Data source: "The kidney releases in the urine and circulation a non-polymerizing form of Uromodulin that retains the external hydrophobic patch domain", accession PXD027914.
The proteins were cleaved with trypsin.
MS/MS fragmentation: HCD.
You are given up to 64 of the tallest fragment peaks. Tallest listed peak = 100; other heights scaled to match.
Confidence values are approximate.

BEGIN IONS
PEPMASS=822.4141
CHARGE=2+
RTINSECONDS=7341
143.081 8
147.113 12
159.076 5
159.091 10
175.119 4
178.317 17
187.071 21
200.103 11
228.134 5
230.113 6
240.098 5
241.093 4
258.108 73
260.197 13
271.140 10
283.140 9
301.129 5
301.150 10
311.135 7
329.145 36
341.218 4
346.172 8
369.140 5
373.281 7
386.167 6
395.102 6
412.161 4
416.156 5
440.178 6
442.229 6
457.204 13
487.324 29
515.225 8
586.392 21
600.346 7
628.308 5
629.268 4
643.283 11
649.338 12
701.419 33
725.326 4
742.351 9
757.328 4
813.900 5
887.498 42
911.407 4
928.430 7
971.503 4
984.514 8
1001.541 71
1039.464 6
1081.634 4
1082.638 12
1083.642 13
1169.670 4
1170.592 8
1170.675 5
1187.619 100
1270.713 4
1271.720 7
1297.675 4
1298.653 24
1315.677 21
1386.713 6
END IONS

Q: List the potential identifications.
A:
1. ADAAQWNWDVNLIK [99%]

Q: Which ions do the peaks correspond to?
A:
| m/z | ion |
|---|---|
| 1187.619 | y9 |
| 258.108 | b3 |
| 1001.541 | y8 |
| 887.498 | y7 |
| 329.145 | b4 |
| 701.419 | y6 |
| 487.324 | y4 |
| 1298.653 | y10-NH3 |
| 1315.677 | y10 |
| 586.392 | y5 |
| 187.071 | b2 |
| 457.204 | b5 |
| 260.197 | y2 |
| 649.338 | y10-H2O++ |
| 147.113 | y1 |
| 643.283 | b6 |
| 200.103 | int(AQ) |
| 159.091 | Imm-W |
| 271.140 | int(AAQ) |
| 301.150 | a4 |
| 984.514 | y8-NH3 |
| 1170.592 | y9-NH3 |
| 515.225 | int(NWDV) |
| 143.081 | int(AA) |
| 373.281 | y3 |
| 311.135 | b4-H2O |
| 230.113 | a3 |
| 1386.713 | y11 |
| 386.167 | int(DAAQ) |
| 440.178 | b5-NH3 |
| 442.229 | int(DVNL) |
| 301.129 | int(WN) |
| 228.134 | int(NL) |
| 159.076 | a2 |
| 240.098 | b3-H2O |
| 813.900 | precursor-NH3++ |
| 416.156 | int(NWD) |
| 1297.675 | y10-H2O |
| 757.328 | b7 |
| 341.218 | int(NLI) |

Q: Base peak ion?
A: The ion y9 gives the peak at m/z 1187.619; it corresponds to the last 9 residues (WNWDVNLIK), charge 1+.

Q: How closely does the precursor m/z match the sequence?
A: theoretical_mz=822.4125; error=+2.0 ppm.